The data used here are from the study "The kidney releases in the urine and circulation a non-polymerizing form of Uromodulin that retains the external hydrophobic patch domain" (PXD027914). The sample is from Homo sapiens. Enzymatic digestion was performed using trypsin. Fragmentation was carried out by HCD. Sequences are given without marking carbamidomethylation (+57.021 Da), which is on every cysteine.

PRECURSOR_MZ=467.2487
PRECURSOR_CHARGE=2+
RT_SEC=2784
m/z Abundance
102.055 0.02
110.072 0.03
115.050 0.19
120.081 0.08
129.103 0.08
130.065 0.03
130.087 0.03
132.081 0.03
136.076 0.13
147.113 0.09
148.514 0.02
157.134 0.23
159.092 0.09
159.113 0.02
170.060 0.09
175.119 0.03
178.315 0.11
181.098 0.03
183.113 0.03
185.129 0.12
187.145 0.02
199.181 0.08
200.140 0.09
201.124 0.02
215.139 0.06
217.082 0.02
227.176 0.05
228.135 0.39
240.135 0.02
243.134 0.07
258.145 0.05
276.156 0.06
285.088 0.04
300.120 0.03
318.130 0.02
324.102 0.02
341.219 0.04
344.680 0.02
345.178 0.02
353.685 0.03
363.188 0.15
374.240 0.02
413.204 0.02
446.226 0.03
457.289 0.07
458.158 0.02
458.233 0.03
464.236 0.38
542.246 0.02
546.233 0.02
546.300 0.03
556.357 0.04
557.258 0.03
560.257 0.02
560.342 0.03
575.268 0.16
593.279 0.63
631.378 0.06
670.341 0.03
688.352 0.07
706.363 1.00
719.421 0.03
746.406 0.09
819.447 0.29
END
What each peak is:
147.113  y1 +K
276.156  y2 +E
363.188  y3 +S
464.236  y4 +T
593.279  y5 +E
706.363  y6 +L
353.685  y6++
819.447  y7 +L
115.050  b1 +[Carbamyl]-A
228.135  b2 +L
341.219  b3 +L
129.103  y1-H2O
130.087  y1-NH3
258.145  y2-H2O
345.178  y3-H2O
446.226  y4-H2O
575.268  y5-H2O
688.352  y6-H2O
344.680  y6-H2O++
200.140  a2
199.181  internal-LL-CO
215.139  internal-LE-CO
217.082  internal-SE
227.176  internal-LL
243.134  internal-LE
300.120  internal-ETS-H2O
318.130  internal-ETS
102.055  imm. E
Sequence: [Carbamyl]-ALLETSEK (fairly high)
Chemical formula: C39H68N10O16
Theoretical neutral mass: 932.4815 Da
Intensity explained: 70%
Bonds covered: 7 of 7
Protein: Pro-epidermal growth factor (EGF, P01133)
Order not fixed by the main ion series: none